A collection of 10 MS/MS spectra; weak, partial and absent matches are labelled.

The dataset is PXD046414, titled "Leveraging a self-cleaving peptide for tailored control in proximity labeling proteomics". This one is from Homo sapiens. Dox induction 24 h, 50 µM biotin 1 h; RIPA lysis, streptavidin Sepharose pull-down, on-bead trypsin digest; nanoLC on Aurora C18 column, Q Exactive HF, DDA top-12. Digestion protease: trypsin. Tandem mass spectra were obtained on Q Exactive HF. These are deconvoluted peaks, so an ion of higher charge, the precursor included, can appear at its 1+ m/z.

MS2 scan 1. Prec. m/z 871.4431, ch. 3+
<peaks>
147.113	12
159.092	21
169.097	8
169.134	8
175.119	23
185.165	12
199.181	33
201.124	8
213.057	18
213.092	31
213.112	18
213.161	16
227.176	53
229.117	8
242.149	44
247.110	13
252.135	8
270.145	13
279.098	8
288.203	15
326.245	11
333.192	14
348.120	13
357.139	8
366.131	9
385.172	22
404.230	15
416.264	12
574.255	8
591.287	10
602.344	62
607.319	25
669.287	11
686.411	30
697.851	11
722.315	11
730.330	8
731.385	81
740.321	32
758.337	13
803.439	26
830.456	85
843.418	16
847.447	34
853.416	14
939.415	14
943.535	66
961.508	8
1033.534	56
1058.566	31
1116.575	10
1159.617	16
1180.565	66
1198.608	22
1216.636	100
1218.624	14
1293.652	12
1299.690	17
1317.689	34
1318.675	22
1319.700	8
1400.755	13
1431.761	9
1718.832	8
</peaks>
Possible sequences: none found

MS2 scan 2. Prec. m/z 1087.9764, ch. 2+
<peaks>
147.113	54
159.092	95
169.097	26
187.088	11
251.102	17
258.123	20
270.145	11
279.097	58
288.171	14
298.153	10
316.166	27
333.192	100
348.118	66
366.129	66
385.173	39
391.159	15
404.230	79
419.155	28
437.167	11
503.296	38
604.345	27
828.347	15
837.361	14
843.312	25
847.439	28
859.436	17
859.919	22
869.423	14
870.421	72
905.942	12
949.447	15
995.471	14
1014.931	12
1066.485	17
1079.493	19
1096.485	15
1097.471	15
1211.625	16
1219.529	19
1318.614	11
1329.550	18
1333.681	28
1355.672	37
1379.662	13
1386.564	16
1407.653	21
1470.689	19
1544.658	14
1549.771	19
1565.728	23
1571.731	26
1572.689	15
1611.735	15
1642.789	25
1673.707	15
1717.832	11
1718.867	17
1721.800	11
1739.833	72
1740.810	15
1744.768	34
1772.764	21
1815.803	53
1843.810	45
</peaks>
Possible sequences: no peptide assigned

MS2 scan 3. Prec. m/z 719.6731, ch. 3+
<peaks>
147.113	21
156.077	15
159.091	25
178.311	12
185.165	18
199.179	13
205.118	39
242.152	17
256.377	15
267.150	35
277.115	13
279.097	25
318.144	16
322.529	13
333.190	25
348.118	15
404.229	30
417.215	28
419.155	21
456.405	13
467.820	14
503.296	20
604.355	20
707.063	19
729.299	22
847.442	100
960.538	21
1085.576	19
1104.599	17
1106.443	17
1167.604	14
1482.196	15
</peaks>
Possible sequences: no confident match

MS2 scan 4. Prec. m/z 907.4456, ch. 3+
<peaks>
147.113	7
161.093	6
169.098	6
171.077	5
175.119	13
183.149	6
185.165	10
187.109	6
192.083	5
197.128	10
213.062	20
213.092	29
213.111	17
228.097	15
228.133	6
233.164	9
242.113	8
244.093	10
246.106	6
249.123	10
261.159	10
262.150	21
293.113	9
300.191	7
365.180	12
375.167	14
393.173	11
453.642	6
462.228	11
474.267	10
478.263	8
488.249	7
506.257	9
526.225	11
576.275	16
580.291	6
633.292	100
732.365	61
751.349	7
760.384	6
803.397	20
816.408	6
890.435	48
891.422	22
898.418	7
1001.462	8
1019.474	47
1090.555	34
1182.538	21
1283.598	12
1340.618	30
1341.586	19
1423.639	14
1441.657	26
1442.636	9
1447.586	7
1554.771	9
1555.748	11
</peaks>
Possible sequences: unknown

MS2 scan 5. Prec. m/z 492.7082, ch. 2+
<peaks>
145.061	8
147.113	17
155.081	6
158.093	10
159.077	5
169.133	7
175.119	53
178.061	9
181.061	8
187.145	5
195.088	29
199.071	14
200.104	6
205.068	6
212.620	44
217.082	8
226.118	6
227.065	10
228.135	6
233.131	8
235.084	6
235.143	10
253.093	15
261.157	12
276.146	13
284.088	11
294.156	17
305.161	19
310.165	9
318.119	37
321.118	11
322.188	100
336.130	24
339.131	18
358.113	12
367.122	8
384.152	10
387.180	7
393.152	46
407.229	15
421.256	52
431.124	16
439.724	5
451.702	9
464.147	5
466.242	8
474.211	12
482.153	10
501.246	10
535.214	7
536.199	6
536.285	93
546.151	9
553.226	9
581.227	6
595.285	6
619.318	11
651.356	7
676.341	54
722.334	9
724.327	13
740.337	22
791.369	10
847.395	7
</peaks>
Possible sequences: no peptide assigned

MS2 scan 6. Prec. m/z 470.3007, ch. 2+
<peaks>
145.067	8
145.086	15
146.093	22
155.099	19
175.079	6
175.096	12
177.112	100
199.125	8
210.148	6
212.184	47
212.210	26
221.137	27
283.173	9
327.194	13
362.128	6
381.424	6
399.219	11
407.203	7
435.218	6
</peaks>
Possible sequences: no peptide assigned

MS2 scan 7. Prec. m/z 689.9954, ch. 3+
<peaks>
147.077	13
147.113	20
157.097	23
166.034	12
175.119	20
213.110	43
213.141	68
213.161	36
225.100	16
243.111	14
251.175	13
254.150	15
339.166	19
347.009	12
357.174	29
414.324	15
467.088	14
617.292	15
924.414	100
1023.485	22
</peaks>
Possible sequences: none found

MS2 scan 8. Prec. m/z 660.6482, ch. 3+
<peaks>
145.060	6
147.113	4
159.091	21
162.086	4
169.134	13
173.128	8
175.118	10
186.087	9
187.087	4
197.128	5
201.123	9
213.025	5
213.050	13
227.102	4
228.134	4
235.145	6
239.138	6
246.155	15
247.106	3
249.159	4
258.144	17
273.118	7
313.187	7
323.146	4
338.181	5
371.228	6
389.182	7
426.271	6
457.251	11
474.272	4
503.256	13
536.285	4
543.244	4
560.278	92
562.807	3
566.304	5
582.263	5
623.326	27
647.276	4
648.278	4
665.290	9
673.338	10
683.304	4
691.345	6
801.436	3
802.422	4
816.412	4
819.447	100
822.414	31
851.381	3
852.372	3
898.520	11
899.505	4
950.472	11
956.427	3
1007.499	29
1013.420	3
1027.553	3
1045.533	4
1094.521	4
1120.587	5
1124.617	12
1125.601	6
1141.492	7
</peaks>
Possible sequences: no peptide assigned

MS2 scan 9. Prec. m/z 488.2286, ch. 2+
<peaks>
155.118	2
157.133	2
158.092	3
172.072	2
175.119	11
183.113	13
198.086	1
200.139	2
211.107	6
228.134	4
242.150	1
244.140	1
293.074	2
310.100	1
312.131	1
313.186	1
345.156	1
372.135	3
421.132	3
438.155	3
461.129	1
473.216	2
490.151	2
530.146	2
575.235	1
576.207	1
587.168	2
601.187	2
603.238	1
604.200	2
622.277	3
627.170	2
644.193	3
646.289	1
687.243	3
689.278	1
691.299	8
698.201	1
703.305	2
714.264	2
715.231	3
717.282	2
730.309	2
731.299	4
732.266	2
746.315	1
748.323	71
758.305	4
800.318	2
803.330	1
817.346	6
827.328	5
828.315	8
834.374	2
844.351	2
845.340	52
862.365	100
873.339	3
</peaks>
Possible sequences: unknown

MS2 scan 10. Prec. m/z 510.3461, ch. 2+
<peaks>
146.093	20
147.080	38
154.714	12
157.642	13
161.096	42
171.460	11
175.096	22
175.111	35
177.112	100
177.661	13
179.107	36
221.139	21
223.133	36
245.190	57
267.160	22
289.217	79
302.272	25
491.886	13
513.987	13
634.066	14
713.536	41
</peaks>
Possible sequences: none found